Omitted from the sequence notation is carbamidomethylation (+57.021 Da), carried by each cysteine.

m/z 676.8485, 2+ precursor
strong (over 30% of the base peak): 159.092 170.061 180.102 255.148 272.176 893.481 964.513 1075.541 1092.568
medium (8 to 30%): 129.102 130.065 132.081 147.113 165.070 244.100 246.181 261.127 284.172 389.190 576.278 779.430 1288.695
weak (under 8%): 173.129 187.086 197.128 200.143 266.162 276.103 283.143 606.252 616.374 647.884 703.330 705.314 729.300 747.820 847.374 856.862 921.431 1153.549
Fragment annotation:
  147.113 y(1) +K
  246.181 y(2) +V
  616.374 y(5) +EQI
  779.430 y(6) +Y
  893.481 y(7) +N
  964.513 y(8) +A
  1092.568 y(9) +Q
  261.127 b(2) +IM[Oxidation]
  389.190 b(3) +Q
  129.102 y(1)-H2O
  1075.541 y(9)-NH3
  197.128 b(2)-CH4SO
Assignment: IM[Oxidation]QANYEQIVK
Conf.: 0.99
Modifications: oxidation on M2
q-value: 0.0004
Measured neutral mass: 1351.682 Da

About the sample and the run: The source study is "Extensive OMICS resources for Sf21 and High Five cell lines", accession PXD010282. The study covers Spodoptera frugiperda and Trichoplusia ni. Recorded for this sample: strain: High Five; material: cells; extract: tryptic peptides, high pH reversed-phase prefractionated; method: MaxQuant Andromeda peak list, HCD FTMS. The digesting enzyme was trypsin. Processing: isotope clusters collapsed and converted to charge 1; other peaks left as measured.